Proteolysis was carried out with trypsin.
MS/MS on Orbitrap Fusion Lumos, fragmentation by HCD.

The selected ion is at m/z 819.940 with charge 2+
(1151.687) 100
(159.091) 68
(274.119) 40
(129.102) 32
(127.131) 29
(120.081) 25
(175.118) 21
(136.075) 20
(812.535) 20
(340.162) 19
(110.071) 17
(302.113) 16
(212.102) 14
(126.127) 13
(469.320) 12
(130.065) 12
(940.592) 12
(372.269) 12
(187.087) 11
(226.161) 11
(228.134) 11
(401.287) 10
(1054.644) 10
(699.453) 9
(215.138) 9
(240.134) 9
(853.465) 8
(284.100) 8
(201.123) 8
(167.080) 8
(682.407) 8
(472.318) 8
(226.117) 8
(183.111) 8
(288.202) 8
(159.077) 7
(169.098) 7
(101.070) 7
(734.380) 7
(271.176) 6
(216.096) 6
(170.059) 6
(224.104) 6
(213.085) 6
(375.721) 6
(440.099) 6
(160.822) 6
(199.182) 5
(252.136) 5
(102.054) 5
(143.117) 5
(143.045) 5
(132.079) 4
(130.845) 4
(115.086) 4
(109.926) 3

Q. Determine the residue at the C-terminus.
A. Arginine, R.

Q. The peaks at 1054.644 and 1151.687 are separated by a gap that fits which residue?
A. Delta = 97.043; match: proline (P) (residue mass 97.053).

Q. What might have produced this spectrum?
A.
1. DWWPNQLNLAILR	99%

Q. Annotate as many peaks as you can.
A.
101.070	immonium Q
159.091	immonium W
175.118	y1
212.102	internal PN
228.134	internal LN
271.176	y2-17
274.119	a2
284.100	b2-18
288.202	y2
302.113	b2
340.162	internal PNQ
401.287	y3
699.453	y6
812.535	y7
940.592	y8
1054.644	y9
1151.687	y10

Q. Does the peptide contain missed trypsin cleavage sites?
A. No site was missed.

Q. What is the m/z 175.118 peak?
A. Ion: y1. m/z: 175.118. Corresponds to the last residue (R), charge 1+.